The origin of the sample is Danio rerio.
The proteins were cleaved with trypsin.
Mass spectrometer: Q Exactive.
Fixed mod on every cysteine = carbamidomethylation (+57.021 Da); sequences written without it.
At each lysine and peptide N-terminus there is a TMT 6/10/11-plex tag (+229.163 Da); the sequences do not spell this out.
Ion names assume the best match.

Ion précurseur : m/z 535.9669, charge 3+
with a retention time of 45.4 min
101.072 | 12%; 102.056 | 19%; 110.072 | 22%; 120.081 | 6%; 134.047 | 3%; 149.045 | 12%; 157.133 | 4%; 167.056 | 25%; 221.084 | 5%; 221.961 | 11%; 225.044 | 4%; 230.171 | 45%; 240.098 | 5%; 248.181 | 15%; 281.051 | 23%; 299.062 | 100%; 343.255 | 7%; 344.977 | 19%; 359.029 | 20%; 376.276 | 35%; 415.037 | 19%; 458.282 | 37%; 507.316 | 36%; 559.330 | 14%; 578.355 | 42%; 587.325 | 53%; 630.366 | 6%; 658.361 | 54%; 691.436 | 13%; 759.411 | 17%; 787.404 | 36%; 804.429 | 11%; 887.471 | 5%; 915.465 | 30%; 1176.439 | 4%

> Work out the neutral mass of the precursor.
That works out to 1604.879 Da: (m/z − 1.00728) × 3.

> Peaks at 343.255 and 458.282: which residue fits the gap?
The observed gap, 115.027, agrees with the residue mass of aspartate (D), 115.027.

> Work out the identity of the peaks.
y1 +K 376.276
y2 +M 507.316
y3 +A 578.355
y4 +I 691.436
b1 +L 343.255
b2 +D 458.282
b3 +E 587.325
b4 +A 658.361
b5 +E 787.404
b6 +Q 915.465
a3 559.330
a4 630.366
a5 759.411
a6 887.471
Q immonium 101.072
E immonium 102.056
cleaved tag 230.171

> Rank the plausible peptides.
LDEAEQIAMK
Estimated probability: 99%
Other candidates: none

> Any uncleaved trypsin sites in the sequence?
No missed cleavages.